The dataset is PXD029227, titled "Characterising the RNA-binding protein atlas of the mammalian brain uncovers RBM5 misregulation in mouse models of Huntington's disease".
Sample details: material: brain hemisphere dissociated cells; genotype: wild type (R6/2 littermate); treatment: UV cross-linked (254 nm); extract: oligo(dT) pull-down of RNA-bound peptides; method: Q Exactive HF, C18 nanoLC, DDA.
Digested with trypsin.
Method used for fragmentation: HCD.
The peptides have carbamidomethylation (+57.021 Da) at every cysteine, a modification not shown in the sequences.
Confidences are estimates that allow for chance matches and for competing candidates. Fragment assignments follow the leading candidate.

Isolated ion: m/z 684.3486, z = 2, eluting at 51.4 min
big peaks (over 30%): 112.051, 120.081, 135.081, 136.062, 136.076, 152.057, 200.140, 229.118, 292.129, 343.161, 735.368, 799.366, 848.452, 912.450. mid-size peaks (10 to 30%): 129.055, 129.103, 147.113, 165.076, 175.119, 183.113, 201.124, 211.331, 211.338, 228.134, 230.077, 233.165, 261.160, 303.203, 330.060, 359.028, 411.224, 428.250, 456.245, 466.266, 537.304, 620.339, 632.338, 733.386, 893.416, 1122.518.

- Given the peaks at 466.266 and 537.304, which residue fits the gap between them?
  With a residue mass of 71.037, alanine (A) matches the gap of 71.038.

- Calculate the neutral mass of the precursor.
  The calculation (m/z − 1.00728) × 2 returns 1366.683 Da.

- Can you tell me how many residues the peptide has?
  The peptide is 12 residues long.

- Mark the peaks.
  147.113 [y1 +K] | 303.203 [y3 +GV] | 466.266 [y4 +Y] | 537.304 [y5 +A] | 799.366 [y7 +N(+0.98)M(+15.99)] | 912.450 [y8 +L] | 229.118 [b2 +LD] | 343.161 [b3 +N] | 456.245 [b4 +L] | 1122.518 [b10] | 129.103 [y1-18] | 620.339 [y6-64] | 735.368 [y7-64] | 848.452 [y8-64] | 201.124 [a2] | 428.250 [a4] | 200.140 [NL-28 internal] | 228.134 [NL internal] | 230.077 [DN internal] | 292.129 [AYG internal] | 136.076 [imm Y]

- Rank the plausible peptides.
  LDNLLN(+0.98)M(+15.99)AYGVK
Match confidence: 0.99